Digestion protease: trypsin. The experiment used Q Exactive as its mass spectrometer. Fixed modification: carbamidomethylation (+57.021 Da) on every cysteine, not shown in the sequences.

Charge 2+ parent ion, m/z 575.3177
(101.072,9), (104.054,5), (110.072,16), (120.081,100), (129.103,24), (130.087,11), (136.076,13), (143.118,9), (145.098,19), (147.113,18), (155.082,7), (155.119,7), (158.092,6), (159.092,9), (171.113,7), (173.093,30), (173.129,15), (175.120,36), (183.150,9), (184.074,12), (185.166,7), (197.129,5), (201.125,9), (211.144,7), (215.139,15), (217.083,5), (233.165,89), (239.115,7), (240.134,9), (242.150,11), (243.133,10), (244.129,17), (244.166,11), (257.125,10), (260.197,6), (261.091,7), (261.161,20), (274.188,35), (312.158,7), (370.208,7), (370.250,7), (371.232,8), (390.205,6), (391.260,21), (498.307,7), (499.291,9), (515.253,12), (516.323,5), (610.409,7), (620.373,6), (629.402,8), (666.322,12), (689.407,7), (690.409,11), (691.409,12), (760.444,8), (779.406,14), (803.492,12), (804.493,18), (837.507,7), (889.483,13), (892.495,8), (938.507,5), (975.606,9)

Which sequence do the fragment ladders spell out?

The neutral mass calculated from the precursor m/z 575.3177 and charge 2+ is 1148.621 Da.

y series from the C-terminal end, starting value H2O + H+ (19.018):
y1 147.113: +128.095 = K
y2 260.197: +113.084 = L/I
y4 516.323: +256.126 = perhaps Q + Q
y5 629.402: +113.079 = L/I
y6 760.444: +131.042 = M
y7 889.483: +129.039 = E
Last y ion to MH+: 260.15 = possibly F + L/I (order not shown)

b ions: N-terminus first, starting mass one proton (1.007):
b2 261.161: +260.154 = possibly F + L/I (order not shown)
b3 390.205: +129.044 = E

Reading, N- to C-terminus: [260.154]EML[256.126]LK (unresolved stretches are given as masses). I and L are not distinguished.

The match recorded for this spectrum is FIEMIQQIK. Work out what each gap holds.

FI accounts for the 260.154 gap (calc. 260.152).
QQ accounts for the 256.126 gap (calc. 256.117).
Its calculated mass is 1148.626 Da, and the precursor gives 1148.621.

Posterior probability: 0.99
Peak identities: [(101.072, "imm(Q)"), (104.054, "imm(M)"), (120.081, "imm(F)"), (129.103, "y1-H2O"), (130.087, "y1-NH3"), (147.113, "y1"), (233.165, "a2"), (260.197, "y2"), (261.161, "b2"), (370.208, "IQQ internal"), (370.250, "y3-H2O"), (371.232, "y3-NH3"), (390.205, "b3"), (498.307, "y4-H2O"), (499.291, "y4-NH3"), (516.323, "y4"), (629.402, "y5"), (760.444, "y6"), (889.483, "y7")]